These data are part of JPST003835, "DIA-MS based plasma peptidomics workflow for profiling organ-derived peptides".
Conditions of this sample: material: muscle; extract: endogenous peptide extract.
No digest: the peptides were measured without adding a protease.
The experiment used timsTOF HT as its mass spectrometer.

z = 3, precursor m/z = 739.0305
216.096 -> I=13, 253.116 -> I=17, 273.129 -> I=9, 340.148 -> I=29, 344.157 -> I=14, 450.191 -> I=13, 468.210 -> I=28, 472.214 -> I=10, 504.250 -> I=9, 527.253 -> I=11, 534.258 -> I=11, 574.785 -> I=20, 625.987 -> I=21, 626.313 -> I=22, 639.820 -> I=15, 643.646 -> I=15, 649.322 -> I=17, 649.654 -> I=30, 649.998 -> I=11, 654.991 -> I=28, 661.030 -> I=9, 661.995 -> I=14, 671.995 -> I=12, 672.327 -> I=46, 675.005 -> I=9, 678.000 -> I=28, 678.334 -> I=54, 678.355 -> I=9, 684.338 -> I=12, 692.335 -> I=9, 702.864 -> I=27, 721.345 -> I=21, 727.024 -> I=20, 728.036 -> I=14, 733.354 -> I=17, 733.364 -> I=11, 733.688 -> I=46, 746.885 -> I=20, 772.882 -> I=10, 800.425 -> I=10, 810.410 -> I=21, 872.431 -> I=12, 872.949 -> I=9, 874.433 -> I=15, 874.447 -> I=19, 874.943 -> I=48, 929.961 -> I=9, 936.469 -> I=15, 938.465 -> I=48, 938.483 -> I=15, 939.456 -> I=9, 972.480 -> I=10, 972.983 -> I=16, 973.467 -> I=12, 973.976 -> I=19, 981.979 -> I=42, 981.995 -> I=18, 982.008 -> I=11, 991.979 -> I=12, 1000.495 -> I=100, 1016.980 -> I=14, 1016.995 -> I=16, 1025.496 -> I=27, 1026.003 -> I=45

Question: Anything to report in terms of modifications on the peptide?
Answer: No, there is none to report.

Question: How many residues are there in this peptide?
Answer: The peptide is 20 residues long.

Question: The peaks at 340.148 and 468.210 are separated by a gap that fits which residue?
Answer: A residue mass of 128.059, that of glutamine (Q), matches the observed gap of 128.062.

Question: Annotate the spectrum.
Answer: y18²⁺ 1000.495 | b17²⁺ 938.465 | b19²⁺ iso1 1026.003 | b18²⁺ 981.979 | y3 340.148 | y4 468.210 | b19²⁺ 1025.496 | b13²⁺ 702.864 | b15²⁺ 810.410 | b11²⁺ 574.785 | b18-NH3²⁺ iso1 973.976 | p-NH3³⁺ 733.354 | y2 253.116 | b19-NH3²⁺ 1016.995 | b18-H2O²⁺ 972.983 | y16²⁺ 936.469 | b16²⁺ 874.433 | b4 344.157 | y4-H2O 450.191 | b2 216.096 | y15²⁺ 872.431 | y18-NH3²⁺ 991.979 | b18-NH3²⁺ 973.467 | y9²⁺ 534.258 | b8 800.425 | b5 472.214 | y8 939.456 | b17-NH3²⁺ 929.961

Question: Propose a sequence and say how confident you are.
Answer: SQGAQLKSYGQQKSQQQSSF (confidence 99%)

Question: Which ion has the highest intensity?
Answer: The peak at m/z 1000.495 belongs to y18²⁺, i.e. the last 18 residues (GAQLKSYGQQKSQQQSSF), charge 2+.

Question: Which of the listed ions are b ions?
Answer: b2, b4, b5, b8, b11, b13, b15, b16, b17, b18 and b19.